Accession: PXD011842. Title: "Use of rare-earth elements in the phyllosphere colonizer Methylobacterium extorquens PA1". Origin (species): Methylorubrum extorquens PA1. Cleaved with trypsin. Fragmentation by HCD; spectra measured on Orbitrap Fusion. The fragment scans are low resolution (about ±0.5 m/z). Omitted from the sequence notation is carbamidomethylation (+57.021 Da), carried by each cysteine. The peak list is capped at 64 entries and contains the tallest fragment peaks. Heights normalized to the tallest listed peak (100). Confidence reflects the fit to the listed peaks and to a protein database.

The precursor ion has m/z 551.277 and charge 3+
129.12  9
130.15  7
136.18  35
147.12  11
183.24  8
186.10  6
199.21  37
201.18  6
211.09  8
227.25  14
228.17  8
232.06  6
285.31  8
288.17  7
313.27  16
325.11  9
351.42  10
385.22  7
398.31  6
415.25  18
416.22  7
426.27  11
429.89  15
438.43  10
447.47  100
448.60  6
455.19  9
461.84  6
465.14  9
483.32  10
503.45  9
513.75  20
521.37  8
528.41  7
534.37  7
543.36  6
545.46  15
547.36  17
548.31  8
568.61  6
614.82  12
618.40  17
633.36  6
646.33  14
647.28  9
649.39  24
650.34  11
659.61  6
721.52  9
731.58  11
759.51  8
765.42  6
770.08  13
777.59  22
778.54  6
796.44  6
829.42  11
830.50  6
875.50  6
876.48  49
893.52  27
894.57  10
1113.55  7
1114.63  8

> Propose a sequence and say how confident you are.
IPSGAIGYPM[Oxidation]TYTHK
Match probability: 99%

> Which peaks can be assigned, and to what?
129.12	y1-H2O
136.18	Y immonium
147.12	y1
183.24	a2
211.09	b2
385.22	y3
398.31	a5
426.27	b5
438.43	y7-H2O²⁺
447.47	y7²⁺
513.75	y14³⁺
521.37	b6-H2O
545.46	precursor-H2O³⁺
649.39	y5 or y11²⁺
721.52	y13²⁺
759.51	b8
770.08	y14²⁺
796.44	y6
875.50	y7-H2O
876.48	y7-NH3
893.52	y7
894.57	y7 iso1
1113.55	y9

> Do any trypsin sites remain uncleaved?
Zero.

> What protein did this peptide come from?
Methanol dehydrogenase, alpha subunit (mxaF, A0A1P8QPB7), residues 539 to 553 (not unique: other genes encoding it, 1).

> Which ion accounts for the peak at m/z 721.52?
The ion observed at m/z 721.52 is y13²⁺. It represents the last 13 residues (SGAIGYPMTYTHK), charge 2+.

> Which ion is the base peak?
It is y7²⁺ at m/z 447.47: the last 7 residues (PMTYTHK), charge 2+.